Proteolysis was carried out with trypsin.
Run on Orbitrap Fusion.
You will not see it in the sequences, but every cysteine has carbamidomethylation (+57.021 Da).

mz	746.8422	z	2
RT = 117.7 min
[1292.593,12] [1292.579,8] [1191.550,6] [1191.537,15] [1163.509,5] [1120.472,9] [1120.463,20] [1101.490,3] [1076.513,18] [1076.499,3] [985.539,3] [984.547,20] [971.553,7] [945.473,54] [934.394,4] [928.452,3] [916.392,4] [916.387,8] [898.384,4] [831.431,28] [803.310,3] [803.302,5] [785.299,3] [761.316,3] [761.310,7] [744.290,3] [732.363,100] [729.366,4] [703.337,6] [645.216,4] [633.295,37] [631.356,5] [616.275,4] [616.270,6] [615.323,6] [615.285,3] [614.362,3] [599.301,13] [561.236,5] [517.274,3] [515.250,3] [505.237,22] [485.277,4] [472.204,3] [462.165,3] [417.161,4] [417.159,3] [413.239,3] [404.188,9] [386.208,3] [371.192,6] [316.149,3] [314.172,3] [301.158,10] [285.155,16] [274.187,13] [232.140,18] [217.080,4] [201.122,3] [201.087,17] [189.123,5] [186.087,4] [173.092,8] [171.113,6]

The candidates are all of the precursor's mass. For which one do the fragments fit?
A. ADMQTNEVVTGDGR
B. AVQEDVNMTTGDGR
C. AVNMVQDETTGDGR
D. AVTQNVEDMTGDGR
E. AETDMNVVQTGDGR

E, AETDMNVVQTGDGR.

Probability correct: 0.99
Peak annotations: {"a2": 173.092, "b2": 201.087, "int. TD": 217.080, "y2": 232.140, "y4": 404.188, "b4": 417.161, "int. TDMN": 462.165, "y5": 505.237, "y6-H2O": 615.285, "y6-NH3": 616.270, "y6": 633.295, "b6-NH3": 645.216, "y7": 732.363, "b7-NH3": 744.290, "b7": 761.316, "y8": 831.431, "y9-NH3": 928.452, "y9": 945.473, "y10": 1076.513, "y11": 1191.537, "y12": 1292.593}